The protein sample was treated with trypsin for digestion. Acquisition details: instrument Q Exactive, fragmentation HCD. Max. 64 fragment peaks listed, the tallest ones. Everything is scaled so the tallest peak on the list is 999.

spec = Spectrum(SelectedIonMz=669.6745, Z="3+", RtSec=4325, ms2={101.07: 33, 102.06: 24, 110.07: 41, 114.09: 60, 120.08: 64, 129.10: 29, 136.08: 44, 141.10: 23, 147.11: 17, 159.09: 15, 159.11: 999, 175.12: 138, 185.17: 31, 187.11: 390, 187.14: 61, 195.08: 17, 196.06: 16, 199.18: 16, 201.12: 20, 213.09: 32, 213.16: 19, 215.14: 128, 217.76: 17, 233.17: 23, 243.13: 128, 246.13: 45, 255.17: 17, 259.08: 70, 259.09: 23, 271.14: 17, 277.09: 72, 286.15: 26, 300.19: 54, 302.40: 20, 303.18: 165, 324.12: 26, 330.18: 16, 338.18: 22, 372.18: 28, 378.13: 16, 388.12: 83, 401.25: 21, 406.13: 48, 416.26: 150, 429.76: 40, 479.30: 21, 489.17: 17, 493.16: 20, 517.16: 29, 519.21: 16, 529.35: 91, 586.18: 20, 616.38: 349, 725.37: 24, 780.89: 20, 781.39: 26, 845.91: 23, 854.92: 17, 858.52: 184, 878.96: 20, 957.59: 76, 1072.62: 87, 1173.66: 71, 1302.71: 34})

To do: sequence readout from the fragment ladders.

Precursor m/z 669.6745 at 3+ works out to 2006.002 Da neutral mass.

y-ion series, C-terminus onward, starting at 19.018 (water plus a proton):
y1 175.12: +156.10 = R
y2 303.18: +128.06 = Q
y3 416.26: +113.08 = L/I
y4 529.35: +113.09 = L/I
y5 616.38: +87.03 = S
y? 858.52: +242.14 = perhaps E + L/I, or K + N (order unknown)
y? 957.59: +99.07 = V
y? 1072.62: +115.03 = D
y? 1173.66: +101.04 = T
y? 1302.71: +129.05 = E
Final y -> MH+: 704.30 = a gap of unknown composition

The b-ion series, read from the N-terminus, with a start of 1.007 (one proton):
b2 187.11: +186.10 = perhaps S + V (order unknown)
b3 300.19: +113.08 = L/I

Joining the ladders at b 300.19 and y 1302.71: 405.12 = a gap of unknown composition

Putting the steps together: (186.10 Da)L(405.12 Da)ETDV(242.14 Da)SLLQR. This is not a full sequence. Mass does not tell L from I, so L stands for either.

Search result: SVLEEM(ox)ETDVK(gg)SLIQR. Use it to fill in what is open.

186.10 = SV (calculated 186.100)
405.12 = EEM(ox) (calculated 405.121)
242.14 = K(gg) (calculated 242.138)
Peptide mass: 2005.999 Da (calculated).

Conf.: 99%
Fragment ions: 159.11 = a2 | 187.11 = b2 | 616.38 = y5 | 858.52 = y6 | 303.18 = y2 | 416.26 = y3 | 175.12 = y1 | 215.14 = internal LE-CO | 243.13 = internal LE | 529.35 = y4 | 1072.62 = y8 | 388.12 = internal EEM(ox)-H2O | 957.59 = y7 | 277.09 = internal EM(ox) | 1173.66 = y9 | 259.08 = internal EM(ox)-H2O | 300.19 = b3 | 406.13 = internal EEM(ox) | 429.76 = y6 2+ | 1302.71 = y10 | 101.07 = Q immonium | 185.17 = internal VL-CO | 372.18 = internal LEE | 781.39 = y12-H2O 2+ M+1 | 286.15 = y2-NH3 | 102.06 = E immonium | 725.37 = y11 2+ | 259.09 = internal EE | 479.30 = y7 2+ | 493.16 = internal M(ox)ETD | 780.89 = y12-H2O 2+ | 201.12 = internal SL | 213.16 = internal VL | 519.21 = internal LEEM(ox) | 378.13 = internal M(ox)ET | 330.18 = internal K(gg)S